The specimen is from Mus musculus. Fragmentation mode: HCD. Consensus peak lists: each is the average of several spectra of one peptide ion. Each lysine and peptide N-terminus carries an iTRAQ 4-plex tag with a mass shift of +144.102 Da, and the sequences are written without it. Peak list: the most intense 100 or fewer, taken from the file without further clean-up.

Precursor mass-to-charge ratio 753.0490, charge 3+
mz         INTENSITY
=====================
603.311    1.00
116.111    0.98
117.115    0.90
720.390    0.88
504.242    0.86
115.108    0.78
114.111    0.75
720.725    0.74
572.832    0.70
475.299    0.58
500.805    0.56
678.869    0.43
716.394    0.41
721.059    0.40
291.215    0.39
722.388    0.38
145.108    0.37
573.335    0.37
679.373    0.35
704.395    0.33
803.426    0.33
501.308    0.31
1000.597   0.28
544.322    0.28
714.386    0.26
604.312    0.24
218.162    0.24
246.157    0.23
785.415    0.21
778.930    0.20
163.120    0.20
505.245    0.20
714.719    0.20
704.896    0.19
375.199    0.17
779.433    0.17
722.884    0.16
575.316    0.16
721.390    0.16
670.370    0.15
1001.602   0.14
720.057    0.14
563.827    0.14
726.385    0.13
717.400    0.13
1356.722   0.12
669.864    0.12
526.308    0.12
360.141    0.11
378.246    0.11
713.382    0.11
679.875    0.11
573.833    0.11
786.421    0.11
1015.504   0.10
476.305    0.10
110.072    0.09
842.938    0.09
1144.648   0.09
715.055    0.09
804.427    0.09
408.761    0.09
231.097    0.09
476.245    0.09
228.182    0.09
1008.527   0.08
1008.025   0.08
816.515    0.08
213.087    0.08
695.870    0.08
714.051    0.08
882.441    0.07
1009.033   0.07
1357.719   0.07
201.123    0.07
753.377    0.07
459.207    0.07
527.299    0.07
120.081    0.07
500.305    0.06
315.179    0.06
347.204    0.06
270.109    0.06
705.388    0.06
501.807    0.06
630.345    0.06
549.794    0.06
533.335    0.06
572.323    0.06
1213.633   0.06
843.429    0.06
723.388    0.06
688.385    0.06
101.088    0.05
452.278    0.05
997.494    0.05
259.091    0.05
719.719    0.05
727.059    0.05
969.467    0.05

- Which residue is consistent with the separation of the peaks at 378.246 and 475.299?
  A residue mass of 97.053, that of proline (P), matches the observed gap of 97.053.

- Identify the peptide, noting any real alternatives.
  TEEVLSPDGSPSKS[+79.9663]PSK
Chance of being right: 99%

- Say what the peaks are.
  m/z 291.215: y1
m/z 378.246: y2
m/z 475.299: y3
m/z 549.794: y7++
m/z 246.157: b1
m/z 375.199: b2
m/z 504.242: b3
m/z 603.311: b4
m/z 716.394: b5
m/z 803.426: b6
m/z 1015.504: b8
m/z 544.322: y4-H3PO4
m/z 816.515: y5-H3PO4
m/z 408.761: y5-H3PO4++
m/z 452.278: y6-H3PO4++
m/z 1000.597: y7-H3PO4
m/z 500.805: y7-H3PO4++
m/z 1144.648: y9-H3PO4
m/z 572.832: y9-H3PO4++
m/z 630.345: y10-H3PO4++
m/z 678.869: y11-H3PO4++
m/z 722.388: y12-H3PO4++
m/z 778.930: y13-H3PO4++
m/z 785.415: b6-H2O
m/z 997.494: b8-H2O
m/z 842.938: b14-H3PO4++
m/z 218.162: a1
m/z 347.204: a2
m/z 476.245: a3
m/z 575.316: a4
m/z 720.390: p-H3PO4+++
m/z 201.123: internal LS
m/z 213.087: internal PD
m/z 231.097: internal EE-CO
m/z 259.091: internal EE
m/z 270.109: internal PDG
m/z 145.108: whole tag
m/z 114.111: reporter ion
m/z 115.108: reporter ion
m/z 116.111: reporter ion
m/z 117.115: reporter ion
m/z 476.305: y3 isotope
m/z 501.308: y7-H3PO4++ isotope
m/z 501.807: y7-H3PO4++ 2nd isotope
m/z 505.245: b3 isotope
m/z 573.335: y9-H3PO4++ isotope
m/z 573.833: y9-H3PO4++ 2nd isotope
m/z 604.312: b4 isotope
m/z 679.373: y11-H3PO4++ isotope
m/z 679.875: y11-H3PO4++ 2nd isotope
m/z 717.400: b5 isotope
m/z 720.725: p-H3PO4+++ isotope
m/z 721.059: p-H3PO4+++ 2nd isotope
m/z 721.390: p-H3PO4+++ 3rd isotope
m/z 722.884: y12-H3PO4++ isotope
m/z 723.388: y12-H3PO4++ 2nd isotope
m/z 779.433: y13-H3PO4++ isotope
m/z 786.421: b6-H2O isotope
m/z 804.427: b6 isotope
m/z 843.429: b14-H3PO4++ isotope
m/z 1001.602: y7-H3PO4 isotope

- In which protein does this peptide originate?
  Gamma-adducin (Add3, Q9QYB5), residues 668 to 684.